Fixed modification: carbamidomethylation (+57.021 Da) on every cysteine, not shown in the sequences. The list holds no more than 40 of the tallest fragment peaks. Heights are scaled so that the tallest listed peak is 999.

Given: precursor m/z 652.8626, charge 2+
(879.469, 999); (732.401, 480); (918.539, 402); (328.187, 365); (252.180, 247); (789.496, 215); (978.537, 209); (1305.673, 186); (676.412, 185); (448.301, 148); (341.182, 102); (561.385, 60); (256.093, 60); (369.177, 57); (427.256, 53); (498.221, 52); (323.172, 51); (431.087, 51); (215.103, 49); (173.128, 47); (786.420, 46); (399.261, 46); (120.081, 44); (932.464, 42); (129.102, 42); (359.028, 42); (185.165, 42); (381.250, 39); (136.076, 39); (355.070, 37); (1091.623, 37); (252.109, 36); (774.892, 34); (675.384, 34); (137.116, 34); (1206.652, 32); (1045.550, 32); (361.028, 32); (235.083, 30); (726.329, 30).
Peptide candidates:
#1 EGSIEIDIPVPK[+8.0142] (99%)
Modified residues: a heavy SILAC label on K12; Molecular formula: C52[13C]6H97N11[15N]2O20; Calculated mass: 1303.7115 Da; Explained intensity: 31%; From protein: Methylcrotonoyl-CoA carboxylase subunit alpha, mitochondrial (MCCC1, Q96RQ3); Position in protein: 624-635; Residues the ladder does not order: E1-I4, P9-V10, P11-K12
Peak labels: {"137.116": "y1-H2O", "252.180": "y2", "256.093": "b3-H2O", "369.177": "b4-H2O", "448.301": "y4", "498.221": "b5-H2O", "561.385": "y5", "676.412": "y6", "726.329": "b7-H2O", "789.496": "y7", "918.539": "y8"}

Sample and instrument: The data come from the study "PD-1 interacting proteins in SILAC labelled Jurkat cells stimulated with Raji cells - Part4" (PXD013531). The sample derives from Homo sapiens. Jurkat-PD-1-OST cells mixed with SILAC heavy (Lys8/Arg10) Raji cells plus SEE, lysed in n-dodecyl-β-maltoside, Strep-Tactin affinity purification, trypsin digestion; Orbitrap Fusion Lumos HCD data-dependent acquisition. Recorded for this sample: strain: Jurkat T cells with heavy-labelled Raji B cells; material: PD-1-OST affinity-purified complexes from cell lysate; extract: Strep-Tactin affinity purification. Protease: trypsin. The mass spectrometer used for acquisition was Orbitrap Fusion Lumos. Peaks come from MaxQuant's processed lists, in which most multiply charged fragments are given as 1+.